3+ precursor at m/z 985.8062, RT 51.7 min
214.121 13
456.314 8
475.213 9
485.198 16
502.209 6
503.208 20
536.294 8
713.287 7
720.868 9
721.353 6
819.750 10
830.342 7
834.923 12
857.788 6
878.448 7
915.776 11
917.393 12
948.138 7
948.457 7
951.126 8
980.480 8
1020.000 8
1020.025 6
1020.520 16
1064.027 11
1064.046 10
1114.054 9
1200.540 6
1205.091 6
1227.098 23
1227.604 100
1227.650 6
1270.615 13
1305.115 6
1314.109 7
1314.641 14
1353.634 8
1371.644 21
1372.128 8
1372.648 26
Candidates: {"NVDSSPETSPSVSPMPHSSSIANLQTASK": 0.90}
Mass error: +1.4 ppm
Explained intensity: 39%
Protein: DmX-like protein 2 (DMXL2, Q8TDJ6)
Position in protein: 941-969
Residues the ladder does not order: N1-V2, P6-E7, P10-V12, P14-M15, P16-K29
Peak labels:
214.121 13 b2
456.314 8 unassigned
475.213 9 a5
485.198 16 b5-H2O
502.209 6 unassigned
503.208 20 b5
536.294 8 unassigned
713.287 7 unassigned
720.868 9 y14++
721.353 6 unassigned
819.750 10 unassigned
830.342 7 b8
834.923 12 y16++
857.788 6 unassigned
878.448 7 y17++
915.776 11 unassigned
917.393 12 b9
948.138 7 unassigned
948.457 7 unassigned
951.126 8 unassigned
980.480 8 unassigned
1020.000 8 unassigned
1020.025 6 y20++
1020.520 16 unassigned
1064.027 11 unassigned
1064.046 10 unassigned
1114.054 9 y22++
1200.540 6 b12
1205.091 6 unassigned
1227.098 23 y24++
1227.604 100 unassigned
1227.650 6 unassigned
1270.615 13 y25++
1305.115 6 y26-H2O++
1314.109 7 y26++
1314.641 14 unassigned
1353.634 8 unassigned
1371.644 21 y27++
1372.128 8 unassigned
1372.648 26 unassigned

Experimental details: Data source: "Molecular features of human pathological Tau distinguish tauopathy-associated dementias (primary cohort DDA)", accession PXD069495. The sample analysed here came from Homo sapiens. Conditions of this sample: material: cerebral cortex; clinical group: Alzheimer disease; extract: sarkosyl-insoluble fraction. Cleavage enzyme: trypsin. The spectra were recorded on timsTOF Pro.